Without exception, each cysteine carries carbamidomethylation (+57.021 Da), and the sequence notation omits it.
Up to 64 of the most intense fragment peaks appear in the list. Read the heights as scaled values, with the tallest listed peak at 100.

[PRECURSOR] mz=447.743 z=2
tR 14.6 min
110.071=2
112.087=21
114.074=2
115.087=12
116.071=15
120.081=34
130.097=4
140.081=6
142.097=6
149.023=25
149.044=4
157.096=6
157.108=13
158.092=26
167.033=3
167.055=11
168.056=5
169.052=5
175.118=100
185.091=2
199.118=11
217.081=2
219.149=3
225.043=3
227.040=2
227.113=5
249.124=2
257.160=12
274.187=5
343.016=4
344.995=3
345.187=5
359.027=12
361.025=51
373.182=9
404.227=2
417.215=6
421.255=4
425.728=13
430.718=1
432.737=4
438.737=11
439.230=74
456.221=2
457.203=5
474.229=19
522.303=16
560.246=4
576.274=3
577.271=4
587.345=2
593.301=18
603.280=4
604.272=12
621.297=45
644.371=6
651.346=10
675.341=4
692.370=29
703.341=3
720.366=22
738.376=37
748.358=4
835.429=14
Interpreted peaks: 175.118 is y1, 439.230 is precursor-NH3(2+), 621.297 is b5, 738.376 is y6, 120.081 is immonium F, 692.370 is a6, 158.092 is y1-NH3, 720.366 is b6, 112.087 is immonium R-NH3, 474.229 is b4, 593.301 is a5, 522.303 is y4, 157.108 is y1-H2O, 257.160 is y2-NH3, 604.272 is b5-NH3, 438.737 is precursor-H2O(2+), 651.346 is y5, 373.182 is b3, 345.187 is a3, 227.113 is b2-NH3, 457.203 is b4-NH3, 274.187 is y2, 421.255 is y3, 703.341 is b6-NH3, 456.221 is b4-H2O, 217.081 is int. SE, 404.227 is y3-NH3, 249.124 is int. TF
Best candidate: RSETFVR, probability 99%
Formula: C38H63N13O12
Calculated mass: 893.4719 Da
Matched intensity: 67%
Observed mass: 893.471 Da
Residues the ladder does not order: none

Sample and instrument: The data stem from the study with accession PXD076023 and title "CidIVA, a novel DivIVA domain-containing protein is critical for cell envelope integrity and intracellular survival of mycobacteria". Sample conditions: organism: Mycobacterium smegmatis; material: cell lysate immunoprecipitate; treatment: anti-FLAG pull-down; time: 12 h growth. The enzyme used for digestion was trypsin. Note that the data were acquired on orbitrap with HCD fragmentation.